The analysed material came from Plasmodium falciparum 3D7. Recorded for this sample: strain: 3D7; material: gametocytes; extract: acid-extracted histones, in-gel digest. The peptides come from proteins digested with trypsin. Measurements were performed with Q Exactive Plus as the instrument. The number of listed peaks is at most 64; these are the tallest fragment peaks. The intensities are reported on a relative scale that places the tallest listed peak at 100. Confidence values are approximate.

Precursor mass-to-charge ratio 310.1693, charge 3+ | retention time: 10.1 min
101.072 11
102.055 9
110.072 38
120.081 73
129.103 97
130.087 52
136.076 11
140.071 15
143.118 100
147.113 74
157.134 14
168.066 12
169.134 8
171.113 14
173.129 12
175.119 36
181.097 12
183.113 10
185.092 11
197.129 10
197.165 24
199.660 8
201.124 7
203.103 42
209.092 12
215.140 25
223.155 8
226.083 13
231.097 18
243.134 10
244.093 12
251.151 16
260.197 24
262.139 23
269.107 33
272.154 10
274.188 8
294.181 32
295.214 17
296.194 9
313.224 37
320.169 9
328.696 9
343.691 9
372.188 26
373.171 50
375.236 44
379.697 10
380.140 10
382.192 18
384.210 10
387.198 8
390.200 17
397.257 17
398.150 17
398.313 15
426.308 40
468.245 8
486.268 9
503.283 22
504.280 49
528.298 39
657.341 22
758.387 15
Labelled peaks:
- 147.11: y1
- 260.20: y2
- 397.26: y3
- 528.30: y4
- 657.34: y5
- 758.39: y6
- 379.70: y6^2
- 171.11: b2
- 129.10: y1-H2O
- 130.09: y1-NH3
- 320.17: y5-H2O^2
- 143.12: a2
- 380.14: internal EMH-H2O
- 382.19: internal MHL
- 398.15: internal EMH
- 102.06: E immonium
- 110.07: H immonium
Peptide: AVTEMHLK
Conf.: 0.99
Formula: C40H69N11O12S
Mass error: +1.4 ppm
Bonds covered: 6 of 7
Taxon: Plasmodium falciparum
Residues whose order the peaks leave open: A1-V2